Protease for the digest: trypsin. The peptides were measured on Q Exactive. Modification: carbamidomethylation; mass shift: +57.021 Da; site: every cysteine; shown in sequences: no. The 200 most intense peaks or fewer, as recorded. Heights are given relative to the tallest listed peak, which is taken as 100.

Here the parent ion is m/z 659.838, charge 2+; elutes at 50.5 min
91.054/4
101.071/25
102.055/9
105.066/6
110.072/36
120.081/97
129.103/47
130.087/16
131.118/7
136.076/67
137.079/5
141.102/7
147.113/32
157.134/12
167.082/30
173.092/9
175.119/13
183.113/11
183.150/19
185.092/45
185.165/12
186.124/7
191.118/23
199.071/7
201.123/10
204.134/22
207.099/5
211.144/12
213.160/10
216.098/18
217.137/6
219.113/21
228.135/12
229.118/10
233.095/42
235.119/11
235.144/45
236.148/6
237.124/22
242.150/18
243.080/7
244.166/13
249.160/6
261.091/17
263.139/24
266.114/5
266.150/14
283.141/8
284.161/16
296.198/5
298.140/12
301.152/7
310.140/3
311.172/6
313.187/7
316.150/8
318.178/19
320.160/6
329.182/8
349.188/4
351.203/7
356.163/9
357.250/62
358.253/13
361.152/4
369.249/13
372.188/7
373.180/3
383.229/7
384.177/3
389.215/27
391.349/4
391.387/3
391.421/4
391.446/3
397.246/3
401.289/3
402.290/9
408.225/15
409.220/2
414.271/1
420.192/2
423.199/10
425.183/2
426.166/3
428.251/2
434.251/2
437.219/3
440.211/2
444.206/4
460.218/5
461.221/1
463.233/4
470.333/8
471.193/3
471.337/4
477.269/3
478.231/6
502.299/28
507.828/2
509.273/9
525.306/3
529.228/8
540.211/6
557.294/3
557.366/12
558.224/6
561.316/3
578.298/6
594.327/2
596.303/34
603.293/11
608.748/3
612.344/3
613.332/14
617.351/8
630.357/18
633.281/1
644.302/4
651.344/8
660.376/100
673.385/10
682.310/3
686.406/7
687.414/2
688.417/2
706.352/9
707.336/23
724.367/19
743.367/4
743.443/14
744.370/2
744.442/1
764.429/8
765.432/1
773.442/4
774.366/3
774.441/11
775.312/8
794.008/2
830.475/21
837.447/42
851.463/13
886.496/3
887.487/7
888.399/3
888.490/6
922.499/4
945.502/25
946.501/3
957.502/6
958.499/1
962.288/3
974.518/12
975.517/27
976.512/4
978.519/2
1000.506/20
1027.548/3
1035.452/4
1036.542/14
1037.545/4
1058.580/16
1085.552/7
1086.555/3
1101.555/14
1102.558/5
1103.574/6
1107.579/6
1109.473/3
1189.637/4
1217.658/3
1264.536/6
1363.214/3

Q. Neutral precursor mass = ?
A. It is 1317.661 Da, since (m/z − 1.00728) × 2 gives that value.

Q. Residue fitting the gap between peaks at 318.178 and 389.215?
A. Observed difference: 71.037. Matching residue: alanine (A). Residue mass: 71.037.

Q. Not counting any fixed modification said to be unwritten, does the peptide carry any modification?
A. Negative.

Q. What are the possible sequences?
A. EMLDSLQLANGK - 99%

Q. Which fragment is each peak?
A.
* 147.113 = y(1)
* 204.134 = y(2)
* 318.178 = y(3)
* 389.215 = y(4)
* 502.299 = y(5)
* 630.357 = y(6)
* 743.443 = y(7)
* 830.475 = y(8)
* 945.502 = y(9)
* 1058.580 = y(10)
* 1189.637 = y(11)
* 261.091 = b(2)
* 129.103 = y(1)-H2O
* 130.087 = y(1)-NH3
* 186.124 = y(2)-H2O
* 301.152 = y(3)-NH3
* 372.188 = y(4)-NH3
* 613.332 = y(6)-NH3
* 243.080 = b(2)-H2O
* 356.163 = b(3)-H2O
* 471.193 = b(4)-H2O
* 558.224 = b(5)-H2O
* 102.055 = a(1)
* 233.095 = a(2)
* 298.140 = internal-LDS-H2O
* 311.172 = internal-SLQ-H2O
* 313.187 = internal-QLA
* 316.150 = internal-LDS
* 329.182 = internal-SLQ
* 444.206 = internal-DSLQ
* 101.071 = immonium Q
* 744.442 = y(7) iso1
* 946.501 = y(9) iso1
Likely interfering peptide: FATYLQSTGFGK [z=2] - b(2) 219.113, b(3) 320.160, y(3) 351.203, y(4) 408.225, y(5) 509.273, y(6) 596.303, b(6) 724.367, y(8) 837.447, y(9) 1000.506, y(10) 1101.555